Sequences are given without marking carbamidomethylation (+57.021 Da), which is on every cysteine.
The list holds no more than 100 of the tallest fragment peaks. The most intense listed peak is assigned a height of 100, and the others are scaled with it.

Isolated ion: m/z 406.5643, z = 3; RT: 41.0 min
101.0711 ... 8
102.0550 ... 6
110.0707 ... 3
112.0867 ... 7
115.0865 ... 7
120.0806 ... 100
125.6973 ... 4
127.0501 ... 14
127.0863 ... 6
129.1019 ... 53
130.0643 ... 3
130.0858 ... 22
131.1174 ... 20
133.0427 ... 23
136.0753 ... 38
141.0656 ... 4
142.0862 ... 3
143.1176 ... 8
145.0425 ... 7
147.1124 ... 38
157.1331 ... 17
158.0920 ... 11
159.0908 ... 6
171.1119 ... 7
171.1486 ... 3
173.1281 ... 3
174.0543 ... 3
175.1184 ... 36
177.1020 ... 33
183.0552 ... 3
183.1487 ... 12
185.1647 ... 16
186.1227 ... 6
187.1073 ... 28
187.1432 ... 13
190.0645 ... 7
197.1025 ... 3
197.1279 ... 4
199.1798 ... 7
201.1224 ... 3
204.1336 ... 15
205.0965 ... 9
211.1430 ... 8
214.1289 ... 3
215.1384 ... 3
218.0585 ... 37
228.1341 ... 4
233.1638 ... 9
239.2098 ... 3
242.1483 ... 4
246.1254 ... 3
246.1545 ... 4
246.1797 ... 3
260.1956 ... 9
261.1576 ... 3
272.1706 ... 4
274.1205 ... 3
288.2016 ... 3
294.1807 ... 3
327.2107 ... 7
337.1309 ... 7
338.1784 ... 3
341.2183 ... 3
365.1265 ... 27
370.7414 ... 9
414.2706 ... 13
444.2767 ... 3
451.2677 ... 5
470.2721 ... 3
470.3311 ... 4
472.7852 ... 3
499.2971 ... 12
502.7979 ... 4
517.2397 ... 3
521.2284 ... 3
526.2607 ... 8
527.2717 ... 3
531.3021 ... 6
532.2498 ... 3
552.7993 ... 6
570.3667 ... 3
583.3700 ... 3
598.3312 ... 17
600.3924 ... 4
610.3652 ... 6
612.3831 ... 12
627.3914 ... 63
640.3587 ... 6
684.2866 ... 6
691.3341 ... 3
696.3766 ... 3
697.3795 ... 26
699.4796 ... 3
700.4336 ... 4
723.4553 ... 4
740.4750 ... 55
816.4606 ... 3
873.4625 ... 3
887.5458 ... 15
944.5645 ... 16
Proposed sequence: ICGFLGRPLGK
How sure: 99%
Precursor mass error: -3.3 ppm; Share of listed intensity explained: 47%; Bonds covered: 9 of 10; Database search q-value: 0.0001; Protein: Sulfotransferase 2B1 (SULT2B1, O00204); Residues: 224-234; Protein's organism: Homo sapiens; Neutral mass: 1216.671 Da; Order not shown by the fragments: P8-L9
Peak identities: 112.09 -> R-NH3 immonium, 120.08 -> F immonium, 129.10 -> y1-H2O, 130.09 -> y1-NH3, 133.04 -> C(cam) immonium, 147.11 -> y1, 186.12 -> y2-H2O, 187.11 -> y2-NH3, 204.13 -> y2, 246.13 -> a2, 274.12 -> b2, 327.21 -> int LGR, 365.13 -> int CGF, 370.74 -> y7 2+, 414.27 -> y4, 444.28 -> y8 2+, 472.79 -> y9 2+, 552.80 -> y10 2+, 570.37 -> y5, 610.37 -> y6-NH3, 627.39 -> y6, 723.46 -> y7-NH3, 740.48 -> y7, 887.55 -> y8, 944.56 -> y9

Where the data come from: Species in the dataset: Mycobacterium tuberculosis and Homo sapiens. The sample: extract: FASP tryptic digest. Proteolytic enzyme: trypsin. Fragmentation by HCD; spectra measured on Q Exactive.